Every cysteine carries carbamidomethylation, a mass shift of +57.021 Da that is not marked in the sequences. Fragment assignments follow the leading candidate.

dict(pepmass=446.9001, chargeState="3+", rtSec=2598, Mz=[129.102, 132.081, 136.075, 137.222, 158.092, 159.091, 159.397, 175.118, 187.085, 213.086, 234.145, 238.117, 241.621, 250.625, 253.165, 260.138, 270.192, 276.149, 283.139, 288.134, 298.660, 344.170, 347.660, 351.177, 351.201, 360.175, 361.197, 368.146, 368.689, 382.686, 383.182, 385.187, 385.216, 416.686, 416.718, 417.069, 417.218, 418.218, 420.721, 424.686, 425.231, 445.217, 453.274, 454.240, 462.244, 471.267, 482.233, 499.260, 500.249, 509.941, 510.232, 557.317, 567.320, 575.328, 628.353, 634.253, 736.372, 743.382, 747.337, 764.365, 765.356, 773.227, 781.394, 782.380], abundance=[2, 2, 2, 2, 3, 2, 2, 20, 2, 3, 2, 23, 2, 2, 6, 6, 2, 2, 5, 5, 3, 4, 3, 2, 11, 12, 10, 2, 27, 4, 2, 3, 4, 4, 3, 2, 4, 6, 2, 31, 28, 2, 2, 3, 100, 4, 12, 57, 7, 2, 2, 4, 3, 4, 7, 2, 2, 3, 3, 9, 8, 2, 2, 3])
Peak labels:
- y1 +R, 175.12
- y2 +W, 361.20
- y3 +T, 462.24
- y4 +I, 575.33
- y6 +D[-18.0106]A, 743.38
- y7(2+) +P, 420.72
- b2 +IR, 270.19
- b3 +D, 385.22
- b4 +N, 499.26
- b5(2+) +P, 298.66
- b7 +D[-18.0106]A, 764.37
- b7(2+), 382.69
- y1-NH3, 158.09
- y2-NH3, 344.17
- y3-NH3, 445.22
- y4-H2O, 557.32
- y5-H2O, 628.35
- b2-NH3, 253.17
- b4-NH3, 482.23
- b4-NH3(2+), 241.62
- b7-NH3, 747.34
- a4, 471.27
- a7, 736.37
- int TW-CO, 260.14
- int TW, 288.13
- immonium W, 159.09
Putative IDs:
1. IRDNPD[-18.0106]AITWR (70%)
Precursor neutral mass: 1337.678 Da

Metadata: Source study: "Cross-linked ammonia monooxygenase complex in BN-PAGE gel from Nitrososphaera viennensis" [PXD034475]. Organism of origin: Nitrososphaera viennensis EN76. The sample: strain: EN76; material: membrane protein complex (ammonia monooxygenase band); treatment: DSSO cross-linking; medium: freshwater medium with ammonium chloride and pyruvate, continuous culture; extract: DDM membrane extract, BN-PAGE band 7. Proteins were digested with trypsin. Instrument = Q Exactive HF; fragmentation = HCD.